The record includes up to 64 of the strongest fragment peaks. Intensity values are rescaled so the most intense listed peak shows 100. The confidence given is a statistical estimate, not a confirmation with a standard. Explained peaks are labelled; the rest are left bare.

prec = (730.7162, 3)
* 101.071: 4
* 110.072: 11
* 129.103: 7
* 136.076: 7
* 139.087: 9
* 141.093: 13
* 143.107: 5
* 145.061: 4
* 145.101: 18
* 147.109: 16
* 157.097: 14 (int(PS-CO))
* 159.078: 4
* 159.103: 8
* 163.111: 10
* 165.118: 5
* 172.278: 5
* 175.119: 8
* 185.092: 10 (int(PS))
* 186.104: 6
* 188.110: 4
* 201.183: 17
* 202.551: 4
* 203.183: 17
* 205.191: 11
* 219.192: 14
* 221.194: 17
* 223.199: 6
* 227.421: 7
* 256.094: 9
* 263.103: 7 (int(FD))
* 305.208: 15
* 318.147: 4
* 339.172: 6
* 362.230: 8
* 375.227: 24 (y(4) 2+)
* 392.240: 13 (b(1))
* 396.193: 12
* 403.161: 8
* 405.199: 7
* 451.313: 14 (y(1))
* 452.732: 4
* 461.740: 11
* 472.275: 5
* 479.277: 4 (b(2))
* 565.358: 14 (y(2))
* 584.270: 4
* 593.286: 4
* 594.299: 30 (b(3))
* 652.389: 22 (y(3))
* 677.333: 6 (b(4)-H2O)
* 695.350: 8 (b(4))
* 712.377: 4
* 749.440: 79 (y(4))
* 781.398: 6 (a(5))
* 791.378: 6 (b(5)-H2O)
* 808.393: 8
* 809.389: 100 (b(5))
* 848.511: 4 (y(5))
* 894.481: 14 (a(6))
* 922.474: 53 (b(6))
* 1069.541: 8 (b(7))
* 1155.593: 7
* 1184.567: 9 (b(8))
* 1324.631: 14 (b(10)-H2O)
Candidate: (itraq8)-SSDTNLFDGTVPSNK(itraq8), high
Modified residues: an iTRAQ 8-plex tag on the N-terminus and an iTRAQ 8-plex tag on K15
Chemical formula: C80[13C]14H152N24[15N]2O33
Theoretical neutral mass: 2189.1426 Da
Bonds covered: 13 of 14
From protein: Zinc finger CCCH domain-containing protein 14 (ZC3H14, A0A452FRE7)
Residues: 85-99
Neutral mass: 2189.127 Da
Stretches of unproven order: G9-T10

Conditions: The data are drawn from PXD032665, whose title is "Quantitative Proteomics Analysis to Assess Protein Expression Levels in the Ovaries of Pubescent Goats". The sample derives from Capra hircus. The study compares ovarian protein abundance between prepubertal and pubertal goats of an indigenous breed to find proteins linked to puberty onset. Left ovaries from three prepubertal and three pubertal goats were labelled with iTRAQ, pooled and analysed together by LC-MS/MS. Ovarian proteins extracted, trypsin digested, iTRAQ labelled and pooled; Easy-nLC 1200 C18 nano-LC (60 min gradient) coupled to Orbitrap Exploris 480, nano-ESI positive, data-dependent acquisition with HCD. Conditions of this sample: strain: Anhui white goat; material: ovary; itraq mix: prepubertal and pubertal ovaries. Digest: trypsin.